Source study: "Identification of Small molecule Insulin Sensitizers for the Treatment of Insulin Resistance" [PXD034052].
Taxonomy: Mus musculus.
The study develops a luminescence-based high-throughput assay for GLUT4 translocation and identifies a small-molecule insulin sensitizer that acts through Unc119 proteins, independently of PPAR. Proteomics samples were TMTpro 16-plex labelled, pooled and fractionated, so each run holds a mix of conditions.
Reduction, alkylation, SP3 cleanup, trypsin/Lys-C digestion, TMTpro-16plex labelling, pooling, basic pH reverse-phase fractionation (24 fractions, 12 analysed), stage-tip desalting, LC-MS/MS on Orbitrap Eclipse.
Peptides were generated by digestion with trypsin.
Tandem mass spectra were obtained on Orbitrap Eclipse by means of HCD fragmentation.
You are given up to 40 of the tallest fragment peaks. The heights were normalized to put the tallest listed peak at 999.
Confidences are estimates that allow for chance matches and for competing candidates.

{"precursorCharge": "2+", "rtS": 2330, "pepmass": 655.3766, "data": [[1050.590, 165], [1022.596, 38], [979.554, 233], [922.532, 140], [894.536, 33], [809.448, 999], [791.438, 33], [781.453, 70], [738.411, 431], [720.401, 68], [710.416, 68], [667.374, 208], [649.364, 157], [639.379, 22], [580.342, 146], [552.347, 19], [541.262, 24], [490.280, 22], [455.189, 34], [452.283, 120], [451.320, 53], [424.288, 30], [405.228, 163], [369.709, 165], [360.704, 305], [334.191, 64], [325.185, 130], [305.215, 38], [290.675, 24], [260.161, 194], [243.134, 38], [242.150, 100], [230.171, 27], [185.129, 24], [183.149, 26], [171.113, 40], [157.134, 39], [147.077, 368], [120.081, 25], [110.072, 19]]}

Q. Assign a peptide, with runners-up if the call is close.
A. (tmtpro)-FQSAAIGALQ, firm

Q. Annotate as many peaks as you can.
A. y1 at 147.077, y2 at 260.161, b1 at 452.283, b2 at 580.342, b3 at 667.374, b4 at 738.411, b5 at 809.448, b6 at 922.532, b7 at 979.554, b8 at 1050.590, y2-H2O at 242.150, y2-NH3 at 243.134, b3-H2O at 649.364, b4-H2O at 720.401, b5-H2O at 791.438, a1 at 424.288, a2 at 552.347, a3 at 639.379, a4 at 710.416, a5 at 781.453, a6 at 894.536, a8 at 1022.596, internal AI-CO at 157.134, internal IG at 171.113, internal AI at 185.129, immonium F at 120.081, cleaved tag at 305.215

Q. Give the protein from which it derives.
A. Histone H3.3 (H3-3a, P84244), residues 85 to 94; it is shared, with other genes numbering 3.

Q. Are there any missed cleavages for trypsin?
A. No missed cleavages.

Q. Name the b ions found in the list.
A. b1, b2, b3, b4, b5, b6, b7 and b8.